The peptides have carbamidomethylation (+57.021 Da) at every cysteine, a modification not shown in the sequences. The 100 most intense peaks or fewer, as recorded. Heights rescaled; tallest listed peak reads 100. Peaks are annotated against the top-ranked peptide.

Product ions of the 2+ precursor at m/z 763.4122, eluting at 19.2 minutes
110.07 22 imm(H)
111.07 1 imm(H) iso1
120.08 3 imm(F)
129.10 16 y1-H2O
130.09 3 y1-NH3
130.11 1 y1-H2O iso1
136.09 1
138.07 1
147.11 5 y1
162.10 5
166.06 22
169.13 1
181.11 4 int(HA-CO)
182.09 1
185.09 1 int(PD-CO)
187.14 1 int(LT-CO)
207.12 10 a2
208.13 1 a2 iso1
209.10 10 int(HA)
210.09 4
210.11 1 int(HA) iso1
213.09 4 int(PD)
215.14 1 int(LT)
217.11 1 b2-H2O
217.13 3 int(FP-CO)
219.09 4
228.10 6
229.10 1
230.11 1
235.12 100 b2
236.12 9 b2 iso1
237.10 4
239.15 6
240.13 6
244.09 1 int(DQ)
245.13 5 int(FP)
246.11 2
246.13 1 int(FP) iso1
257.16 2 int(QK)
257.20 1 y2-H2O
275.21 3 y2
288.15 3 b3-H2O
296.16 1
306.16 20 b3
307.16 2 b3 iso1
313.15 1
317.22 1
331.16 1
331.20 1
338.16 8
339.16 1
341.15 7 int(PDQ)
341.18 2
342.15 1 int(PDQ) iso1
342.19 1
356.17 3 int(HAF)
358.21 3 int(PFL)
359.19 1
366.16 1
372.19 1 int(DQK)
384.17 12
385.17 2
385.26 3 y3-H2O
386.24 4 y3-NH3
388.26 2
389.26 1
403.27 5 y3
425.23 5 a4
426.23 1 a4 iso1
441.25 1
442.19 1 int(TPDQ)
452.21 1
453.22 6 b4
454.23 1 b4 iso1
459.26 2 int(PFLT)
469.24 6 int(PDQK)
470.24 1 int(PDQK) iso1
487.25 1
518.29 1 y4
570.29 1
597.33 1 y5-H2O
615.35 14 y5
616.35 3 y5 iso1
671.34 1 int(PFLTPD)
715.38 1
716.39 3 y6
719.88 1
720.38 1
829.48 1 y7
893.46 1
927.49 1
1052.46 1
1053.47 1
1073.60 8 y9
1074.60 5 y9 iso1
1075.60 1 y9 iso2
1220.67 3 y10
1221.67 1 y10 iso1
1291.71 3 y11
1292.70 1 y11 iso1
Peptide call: PHAFPFLTPDQKK
Certainty: high
PTMs: none
Calculated mass: 1524.8089 Da
Precursor mass error: +0.6 ppm
Observed mass: 1524.810 Da
Order not shown by the fragments: P1-H2, P5-F6
Looks chimeric with: GSTLLCTCNGAAGIK/2 at m/z 761.87, with b3 246.11, y3 317.22, b4 359.19, y4 388.26

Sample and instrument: Recorded for this sample: organism: Vibrio anguillarum. Proteolytic enzyme: trypsin. The spectra come from Q Exactive, and fragmentation was by HCD.